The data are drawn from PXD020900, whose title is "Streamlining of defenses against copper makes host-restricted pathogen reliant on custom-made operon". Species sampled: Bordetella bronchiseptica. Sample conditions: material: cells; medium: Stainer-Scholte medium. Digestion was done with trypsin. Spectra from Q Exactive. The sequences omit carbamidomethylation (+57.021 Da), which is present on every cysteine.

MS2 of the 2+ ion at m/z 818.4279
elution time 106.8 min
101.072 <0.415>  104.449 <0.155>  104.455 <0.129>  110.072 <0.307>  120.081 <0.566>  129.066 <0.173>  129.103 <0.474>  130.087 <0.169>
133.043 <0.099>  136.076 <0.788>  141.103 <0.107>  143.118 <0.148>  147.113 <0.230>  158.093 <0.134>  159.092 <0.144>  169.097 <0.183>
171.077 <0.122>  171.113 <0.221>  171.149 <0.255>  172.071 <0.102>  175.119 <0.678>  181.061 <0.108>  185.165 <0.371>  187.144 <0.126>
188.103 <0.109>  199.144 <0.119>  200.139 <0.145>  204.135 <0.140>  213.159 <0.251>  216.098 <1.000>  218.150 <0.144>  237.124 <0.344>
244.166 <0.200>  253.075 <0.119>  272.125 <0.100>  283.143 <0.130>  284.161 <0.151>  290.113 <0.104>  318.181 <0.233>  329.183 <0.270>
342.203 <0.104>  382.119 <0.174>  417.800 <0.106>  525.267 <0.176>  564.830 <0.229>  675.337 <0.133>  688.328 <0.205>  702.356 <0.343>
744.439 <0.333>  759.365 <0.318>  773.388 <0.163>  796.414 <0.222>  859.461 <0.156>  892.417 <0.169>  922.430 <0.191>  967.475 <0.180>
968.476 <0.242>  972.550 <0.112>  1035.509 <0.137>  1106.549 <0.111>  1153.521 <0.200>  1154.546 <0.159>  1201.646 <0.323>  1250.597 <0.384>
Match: TYQDRLDTLQQVR (confidence 99%)
Monoisotopic mass: 1634.8376 Da
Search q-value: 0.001
Protein: Biotin synthase (bioB, Q7WMQ3)
Observed mass: 1634.841 Da
Residues the ladder does not order: T1-D4, T8-L9, Q10-V12
Assignments:
101.072 → Imm-Q
136.076 → Imm-Y
158.093 → y1-NH3
175.119 → y1
237.124 → a2
564.830 → y9++
744.439 → y6
859.461 → y7
892.417 → b7
972.550 → y8
1106.549 → b9
Probable co-eluting peptide: AVFYWGHAPNSQTR, 2+, precursor 817.40. Ions: b2 171.113, b3 318.181, y6 702.356, y7 773.388, y9 967.475